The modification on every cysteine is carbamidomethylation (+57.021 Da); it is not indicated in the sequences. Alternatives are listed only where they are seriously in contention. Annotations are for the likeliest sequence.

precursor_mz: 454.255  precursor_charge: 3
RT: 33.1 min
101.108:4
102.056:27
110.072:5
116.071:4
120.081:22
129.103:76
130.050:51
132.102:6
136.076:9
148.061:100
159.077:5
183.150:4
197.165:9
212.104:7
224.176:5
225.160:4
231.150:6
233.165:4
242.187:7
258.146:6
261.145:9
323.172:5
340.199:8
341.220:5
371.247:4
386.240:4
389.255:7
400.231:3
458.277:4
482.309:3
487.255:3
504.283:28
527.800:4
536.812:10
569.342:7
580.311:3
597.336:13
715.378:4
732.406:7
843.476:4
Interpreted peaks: 101.108 [a1], 102.056 [imm(E)], 120.081 [imm(F)], 130.050 [y1-H2O], 148.061 [y1], 159.077 [internal-TG], 212.104 [internal-PN], 224.176 [b2-H2O], 225.160 [b2-NH3], 242.187 [b2], 258.146 [internal-TGV], 261.145 [y2], 340.199 [internal-PNK], 371.247 [b3-H2O], 386.240 [internal-KTGV], 389.255 [b3], 487.255 [b4-NH3], 504.283 [b4], 597.336 [internal-PNKTGV], 715.378 [b6], 843.476 [b7]
Peptide matches:
1) KLFDPNKTGVIE, probability 99%
Calculated mass: 1359.7398 Da
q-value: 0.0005
Protein's organism: Macrostomum lignano
Specificity: one end was not made by the enzyme
Residues whose order the peaks leave open: K1-L2, P5-N6, T8-V10

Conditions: The material is from Macrostomum lignano. The sample: strain: DV1; material: tail tissue; extract: deglycosylated. Peptides were generated by digestion with Lys-N. Spectra from Q Exactive, fragmentation method HCD.